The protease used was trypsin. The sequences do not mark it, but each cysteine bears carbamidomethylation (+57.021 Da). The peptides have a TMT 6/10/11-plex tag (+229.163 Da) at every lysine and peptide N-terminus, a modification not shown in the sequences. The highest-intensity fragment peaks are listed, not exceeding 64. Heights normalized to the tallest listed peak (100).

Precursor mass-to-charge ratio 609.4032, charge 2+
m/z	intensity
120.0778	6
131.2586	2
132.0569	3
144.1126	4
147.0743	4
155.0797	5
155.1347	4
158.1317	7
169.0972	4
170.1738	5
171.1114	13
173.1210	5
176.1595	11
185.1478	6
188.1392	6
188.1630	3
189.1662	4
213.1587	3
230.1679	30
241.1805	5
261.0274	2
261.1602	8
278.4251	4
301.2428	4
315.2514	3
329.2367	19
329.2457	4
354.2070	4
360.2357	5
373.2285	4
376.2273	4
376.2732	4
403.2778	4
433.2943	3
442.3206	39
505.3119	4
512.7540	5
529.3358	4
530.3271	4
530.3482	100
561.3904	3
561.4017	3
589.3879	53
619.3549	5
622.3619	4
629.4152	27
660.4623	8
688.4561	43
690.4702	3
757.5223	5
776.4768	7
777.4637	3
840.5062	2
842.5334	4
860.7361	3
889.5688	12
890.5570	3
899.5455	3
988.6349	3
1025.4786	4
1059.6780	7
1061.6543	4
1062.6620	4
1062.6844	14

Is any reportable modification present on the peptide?
Negative.

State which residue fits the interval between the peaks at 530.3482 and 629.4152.
Between the peaks lies a gap of 99.0670, matching valine (V), for which the residue mass is 99.0684.

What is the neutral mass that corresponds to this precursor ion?
Take the m/z, subtract 1.00728, multiply what remains by 2, and you get 1216.792 Da.

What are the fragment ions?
{"376.27": "y1 +K", "433.29": "y2 +G", "530.35": "y3 +P", "629.42": "y4 +V", "776.48": "y5 +F", "889.57": "y6 +I", "329.24": "b1 +V", "442.32": "b2 +I", "589.39": "b3 +F", "688.46": "b4 +V", "842.53": "b6 +PG", "301.24": "a1", "561.39": "a3", "660.46": "a4", "155.08": "int. PG", "261.16": "int. IF", "120.08": "imm F", "230.17": "intact tag"}

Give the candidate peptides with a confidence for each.
VIFVPGK [99%]